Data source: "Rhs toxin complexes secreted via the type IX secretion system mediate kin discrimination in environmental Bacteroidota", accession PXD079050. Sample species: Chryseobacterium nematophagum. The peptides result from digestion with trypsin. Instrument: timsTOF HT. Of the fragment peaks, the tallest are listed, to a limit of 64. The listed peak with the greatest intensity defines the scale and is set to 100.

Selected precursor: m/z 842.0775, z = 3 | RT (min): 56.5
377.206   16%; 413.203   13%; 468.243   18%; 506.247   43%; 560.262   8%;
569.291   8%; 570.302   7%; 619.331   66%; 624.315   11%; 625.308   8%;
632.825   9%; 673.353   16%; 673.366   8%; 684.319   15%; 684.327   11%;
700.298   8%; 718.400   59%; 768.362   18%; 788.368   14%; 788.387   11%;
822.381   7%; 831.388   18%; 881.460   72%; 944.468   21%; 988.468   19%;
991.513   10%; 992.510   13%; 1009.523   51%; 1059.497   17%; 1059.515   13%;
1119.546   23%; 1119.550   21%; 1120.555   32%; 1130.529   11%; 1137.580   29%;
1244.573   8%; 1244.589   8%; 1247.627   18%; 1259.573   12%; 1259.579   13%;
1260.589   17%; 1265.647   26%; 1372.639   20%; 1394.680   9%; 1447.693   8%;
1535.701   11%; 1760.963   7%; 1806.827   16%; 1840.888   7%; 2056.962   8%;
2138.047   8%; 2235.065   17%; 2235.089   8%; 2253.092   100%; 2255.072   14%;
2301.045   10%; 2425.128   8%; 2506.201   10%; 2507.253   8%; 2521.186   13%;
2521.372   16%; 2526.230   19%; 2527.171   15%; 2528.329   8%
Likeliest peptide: N(+0.98)GVPVTDFLDAEQQQYVIEETK - very likely, 95%
Formula: C111H170N26O41 | Theoretical neutral mass: 2523.2017 Da | Error: +3.6 ppm | Protein's organism: Chryseobacterium nematophagum | Neutral mass: 2523.211 Da | Order not fixed by the main ion series: N1-V3, P4-V5, E20-K22
Explained peaks:
377.206	y(3)
506.247	y(4)
619.331	y(5)
718.400	y(6)
881.460	y(7)
1009.523	y(8)
1137.580	y(9)
1265.647	y(10)
1394.680	y(11)
1840.888	y(15)
2056.962	y(17)
2253.092	y(19)
468.243	b(5)
569.291	b(6)
684.319	b(7)
831.388	b(8)
944.468	b(9)
1059.497	b(10)
1130.529	b(11)
1259.579	b(12)
1806.827	b(16)
991.513	y(8)-H2O
992.510	y(8)-NH3
1119.550	y(9)-H2O
1120.555	y(9)-NH3
1247.627	y(10)-H2O
624.315	y(10)-H2O++
1447.693	y(12)-H2O
2138.047	y(18)-H2O
2235.089	y(19)-H2O
413.203	int(PVTD)
673.353	int(PVTDFL)
1260.589	b(12) isotope